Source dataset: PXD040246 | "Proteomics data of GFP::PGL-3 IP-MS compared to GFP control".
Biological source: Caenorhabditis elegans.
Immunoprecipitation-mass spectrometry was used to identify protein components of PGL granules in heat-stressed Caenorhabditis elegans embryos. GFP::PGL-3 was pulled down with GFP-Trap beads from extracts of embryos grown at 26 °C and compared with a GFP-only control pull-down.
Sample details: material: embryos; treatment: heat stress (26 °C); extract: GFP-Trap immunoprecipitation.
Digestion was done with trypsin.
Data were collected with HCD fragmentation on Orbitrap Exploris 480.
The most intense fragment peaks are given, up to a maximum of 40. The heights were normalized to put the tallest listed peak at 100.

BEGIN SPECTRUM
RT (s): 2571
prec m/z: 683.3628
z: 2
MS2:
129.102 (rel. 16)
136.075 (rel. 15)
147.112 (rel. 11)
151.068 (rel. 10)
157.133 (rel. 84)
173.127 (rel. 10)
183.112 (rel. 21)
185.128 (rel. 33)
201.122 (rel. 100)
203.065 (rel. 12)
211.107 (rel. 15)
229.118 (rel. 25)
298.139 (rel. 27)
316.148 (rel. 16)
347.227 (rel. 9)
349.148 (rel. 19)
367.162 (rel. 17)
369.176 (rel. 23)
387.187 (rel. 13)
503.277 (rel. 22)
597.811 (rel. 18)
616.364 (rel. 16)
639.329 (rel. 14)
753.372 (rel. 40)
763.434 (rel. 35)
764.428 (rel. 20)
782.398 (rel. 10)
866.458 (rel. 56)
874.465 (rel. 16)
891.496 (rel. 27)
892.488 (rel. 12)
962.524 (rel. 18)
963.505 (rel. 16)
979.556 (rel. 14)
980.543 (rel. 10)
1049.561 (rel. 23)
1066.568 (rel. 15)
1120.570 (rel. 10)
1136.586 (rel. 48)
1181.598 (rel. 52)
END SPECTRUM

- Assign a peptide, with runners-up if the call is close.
  AIDSLINYETVK (confidence 90%)

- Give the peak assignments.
  201.12 int. SL | 157.13 a2 | 866.46 y7 | 1181.60 y10 | 753.37 y6 | 185.13 b2 | 298.14 int. IDS-H2O | 229.12 int. ID | 1049.56 y9-NH3 | 369.18 b4-H2O | 183.11 int. SL-H2O | 962.52 y8-NH3 | 316.15 int. IDS | 129.10 y1-H2O | 136.08 imm Y | 1066.57 y9 | 979.56 y8 | 639.33 y5 | 387.19 b4 | 203.07 int. DS | 147.11 y1 | 173.13 int. SL-CO | 1120.57 b10 | 347.23 y3